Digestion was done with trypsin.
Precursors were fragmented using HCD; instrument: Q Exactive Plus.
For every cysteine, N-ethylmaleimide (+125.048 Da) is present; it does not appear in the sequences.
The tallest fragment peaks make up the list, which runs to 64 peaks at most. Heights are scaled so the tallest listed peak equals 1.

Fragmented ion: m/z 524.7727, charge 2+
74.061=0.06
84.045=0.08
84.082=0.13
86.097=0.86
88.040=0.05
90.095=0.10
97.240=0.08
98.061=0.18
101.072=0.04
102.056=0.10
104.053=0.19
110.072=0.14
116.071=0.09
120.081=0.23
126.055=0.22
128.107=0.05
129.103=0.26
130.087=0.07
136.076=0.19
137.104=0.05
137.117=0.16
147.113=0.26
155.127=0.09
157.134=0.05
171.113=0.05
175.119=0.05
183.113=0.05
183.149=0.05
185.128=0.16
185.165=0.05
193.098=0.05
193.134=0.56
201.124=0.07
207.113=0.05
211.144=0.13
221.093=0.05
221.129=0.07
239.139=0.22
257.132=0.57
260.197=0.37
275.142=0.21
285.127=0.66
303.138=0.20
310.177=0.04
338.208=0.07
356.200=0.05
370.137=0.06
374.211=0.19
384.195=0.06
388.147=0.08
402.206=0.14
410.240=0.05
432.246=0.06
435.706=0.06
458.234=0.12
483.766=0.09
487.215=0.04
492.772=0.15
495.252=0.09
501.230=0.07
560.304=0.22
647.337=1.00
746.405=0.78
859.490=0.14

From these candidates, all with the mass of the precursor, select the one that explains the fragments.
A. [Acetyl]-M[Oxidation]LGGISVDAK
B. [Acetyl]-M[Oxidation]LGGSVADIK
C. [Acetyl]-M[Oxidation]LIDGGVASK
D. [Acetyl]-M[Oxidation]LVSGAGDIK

D
Matched b and y ions stand at 5 for A, 5 for B, 4 for C and 9 for D.

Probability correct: 90%
Peak identities:
y7	647.337
imm(L/I)	86.097
y8	746.405
b2-H2O	285.127
y2	260.197
y1-H2O	129.103
y1	147.113
y6	560.304
b2-CH4SO	239.139
a2	275.142
b2	303.138
imm(M)	104.053
a3	374.211
precursor-CH4SO++	492.772
b3	402.206
y9	859.490
imm(K-NH3)	84.082
b3-CH4SO	338.208
y1-NH3	130.087
b3-H2O	384.195
y4	432.246
imm(D)	88.040